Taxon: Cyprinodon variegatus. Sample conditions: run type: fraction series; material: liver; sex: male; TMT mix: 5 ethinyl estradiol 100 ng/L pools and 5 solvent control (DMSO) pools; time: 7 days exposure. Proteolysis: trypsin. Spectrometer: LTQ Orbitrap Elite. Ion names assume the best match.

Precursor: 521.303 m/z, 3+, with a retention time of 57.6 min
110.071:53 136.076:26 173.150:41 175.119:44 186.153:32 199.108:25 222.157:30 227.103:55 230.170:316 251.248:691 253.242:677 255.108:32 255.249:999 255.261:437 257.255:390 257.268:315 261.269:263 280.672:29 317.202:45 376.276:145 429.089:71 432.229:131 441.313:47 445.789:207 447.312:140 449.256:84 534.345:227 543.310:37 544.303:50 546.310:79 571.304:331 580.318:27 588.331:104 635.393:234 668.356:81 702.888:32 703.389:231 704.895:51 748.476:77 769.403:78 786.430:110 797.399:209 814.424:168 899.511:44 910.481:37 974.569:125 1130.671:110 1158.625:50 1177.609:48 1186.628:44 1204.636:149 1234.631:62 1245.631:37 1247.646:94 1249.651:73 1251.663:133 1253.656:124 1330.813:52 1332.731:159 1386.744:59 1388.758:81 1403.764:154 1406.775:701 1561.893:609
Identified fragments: y1 +K(tmt) at 376.276, y2 +A at 447.312, y3 +S at 534.345, y4 +T at 635.393, y5 +L at 748.476, y7 +PE at 974.569, y8 +R at 1130.671, b1 +(tmt)-S at 317.202, b2 +D at 432.229, b3 +R at 588.331, b5 +PE at 814.424, b9 at 1186.628, b3-NH3 at 571.304, b4-NH3 at 668.356, b5-NH3 at 797.399, b6-NH3 at 910.481, a5 at 786.430, a9 at 1158.625, precursor at 1561.893, tag ion at 230.170
Proposed peptide: (tmt)-SDRPELTSAK(tmt), 99%
Mods: a TMT 6/10/11-plex tag on the N-terminus and a TMT 6/10/11-plex tag on K10 | Calculated monoisotopic mass: 1560.8877 Da | Intensity explained: 32% | Bonds covered: 8 of 9 | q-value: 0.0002 | Taxon: Cyprinodon variegatus | Residues the ladder does not order: P4-E5